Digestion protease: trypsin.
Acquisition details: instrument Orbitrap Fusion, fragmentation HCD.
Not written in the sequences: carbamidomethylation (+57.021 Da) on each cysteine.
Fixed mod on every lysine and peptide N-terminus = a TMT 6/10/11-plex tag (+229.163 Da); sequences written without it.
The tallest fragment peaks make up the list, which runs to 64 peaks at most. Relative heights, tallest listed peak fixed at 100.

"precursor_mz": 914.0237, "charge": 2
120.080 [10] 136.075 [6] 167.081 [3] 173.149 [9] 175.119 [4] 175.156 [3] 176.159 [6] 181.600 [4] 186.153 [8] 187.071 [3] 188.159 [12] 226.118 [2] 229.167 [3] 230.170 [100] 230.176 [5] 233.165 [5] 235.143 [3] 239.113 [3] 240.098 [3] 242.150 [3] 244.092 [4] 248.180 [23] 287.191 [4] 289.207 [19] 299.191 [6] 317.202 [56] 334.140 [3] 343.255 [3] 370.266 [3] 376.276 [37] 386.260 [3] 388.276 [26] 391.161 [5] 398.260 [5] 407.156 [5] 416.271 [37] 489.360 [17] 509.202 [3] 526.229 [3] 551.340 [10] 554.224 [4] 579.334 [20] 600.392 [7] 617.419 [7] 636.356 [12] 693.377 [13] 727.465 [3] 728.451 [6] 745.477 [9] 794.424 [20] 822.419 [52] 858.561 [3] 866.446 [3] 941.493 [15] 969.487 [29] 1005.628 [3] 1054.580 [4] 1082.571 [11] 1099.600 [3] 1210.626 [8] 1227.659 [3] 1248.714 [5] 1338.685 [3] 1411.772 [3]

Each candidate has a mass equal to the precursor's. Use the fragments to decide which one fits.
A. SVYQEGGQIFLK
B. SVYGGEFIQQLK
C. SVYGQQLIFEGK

SVYGGEFIQQLK, choice B.

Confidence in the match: 99%
Assignments:
376.276  y1 +K
489.360  y2 +L
617.419  y3 +Q
745.477  y4 +Q
858.561  y5 +I
1005.628  y6 +F
1248.714  y9 +GGE
1411.772  y10 +Y
317.202  b1 +S
416.271  b2 +V
579.334  b3 +Y
636.356  b4 +G
693.377  b5 +G
822.419  b6 +E
969.487  b7 +F
1082.571  b8 +I
1210.626  b9 +Q
1338.685  b10 +Q
600.392  y3-17
727.465  y4-18
728.451  y4-17
398.260  b2-18
289.207  a1
388.276  a2
551.340  a3
794.424  a6
941.493  a7
1054.580  a8
187.071  internal GE
242.150  internal IQ
244.092  internal GGE
334.140  internal GEF
391.161  internal GGEF
407.156  internal YGGE
120.080  immonium F
136.075  immonium Y
230.170  intact tag